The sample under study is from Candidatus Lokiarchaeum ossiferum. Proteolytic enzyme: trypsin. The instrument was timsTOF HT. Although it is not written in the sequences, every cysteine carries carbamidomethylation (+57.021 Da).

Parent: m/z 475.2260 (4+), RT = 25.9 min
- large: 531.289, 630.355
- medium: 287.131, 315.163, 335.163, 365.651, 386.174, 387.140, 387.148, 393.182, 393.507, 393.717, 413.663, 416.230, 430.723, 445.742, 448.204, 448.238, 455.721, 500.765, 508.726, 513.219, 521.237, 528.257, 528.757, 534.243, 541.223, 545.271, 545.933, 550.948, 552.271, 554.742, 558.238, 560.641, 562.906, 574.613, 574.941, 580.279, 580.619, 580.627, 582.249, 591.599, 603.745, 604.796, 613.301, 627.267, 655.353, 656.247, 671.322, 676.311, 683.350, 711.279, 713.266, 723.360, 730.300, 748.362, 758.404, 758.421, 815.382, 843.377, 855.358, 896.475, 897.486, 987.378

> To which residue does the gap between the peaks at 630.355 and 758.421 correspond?
Observed difference: 128.066. Matching residue: glutamine (Q). Residue mass: 128.059.

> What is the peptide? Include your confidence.
1) CSRPGN[+0.9840]GICHQVNLER (probable)

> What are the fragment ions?
y(4) at 531.289, y(5) at 630.355, y(6) at 758.421, y(7)(2+) at 448.238, y(8)(2+) at 528.257, y(10)(2+) at 613.301, y(14)(3+) at 550.948, b(5) at 558.238, b(7) at 730.300, b(7)(2+) at 365.651, b(8) at 843.377, y(2)-17 at 287.131, y(10)-17(2+) at 604.796, b(3)-17 at 387.148, b(5)-17 at 541.223, b(6)-17 at 656.247, b(7)-17 at 713.266, a(8) at 815.382, y(8)(2+) iso1 at 528.757

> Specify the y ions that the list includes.
y4, y5, y6, y7, y8, y10 and y14.

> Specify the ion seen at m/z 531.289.
What appears at m/z 531.289 is y(4), namely the last 4 residues (NLER), charge 1+.